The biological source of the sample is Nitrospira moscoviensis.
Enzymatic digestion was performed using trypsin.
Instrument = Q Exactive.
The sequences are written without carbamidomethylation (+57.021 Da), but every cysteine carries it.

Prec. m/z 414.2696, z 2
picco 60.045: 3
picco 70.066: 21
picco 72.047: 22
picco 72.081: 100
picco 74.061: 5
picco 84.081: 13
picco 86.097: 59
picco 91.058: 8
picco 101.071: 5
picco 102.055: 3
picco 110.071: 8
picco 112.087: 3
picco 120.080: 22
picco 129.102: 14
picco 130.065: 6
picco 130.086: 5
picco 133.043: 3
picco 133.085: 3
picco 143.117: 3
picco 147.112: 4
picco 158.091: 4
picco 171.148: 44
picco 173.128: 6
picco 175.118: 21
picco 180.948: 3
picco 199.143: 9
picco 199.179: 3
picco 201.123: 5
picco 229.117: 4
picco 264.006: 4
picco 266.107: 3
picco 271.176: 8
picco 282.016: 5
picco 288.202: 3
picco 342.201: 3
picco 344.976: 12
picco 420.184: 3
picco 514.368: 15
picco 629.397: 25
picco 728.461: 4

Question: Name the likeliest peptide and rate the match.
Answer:
* VVDLILR, probability 0.99

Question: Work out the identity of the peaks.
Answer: 72.08 is imm. V | 86.10 is imm. L/I | 112.09 is imm. R-NH3 | 158.09 is y1-NH3 | 171.15 is a2 | 175.12 is y1 | 199.14 is b2 | 201.12 is int(DL-CO) | 229.12 is int(DL) | 271.18 is y2-NH3 | 288.20 is y2 | 342.20 is int(DLI) | 514.37 is y4 | 629.40 is y5 | 728.46 is y6

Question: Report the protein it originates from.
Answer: Thiamine thiazole synthase (thi4, A0A0K2G8T3), residues 135 to 141.

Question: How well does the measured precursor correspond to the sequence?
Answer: Referenced to the computed m/z of 414.2711, the error is -3.6 ppm.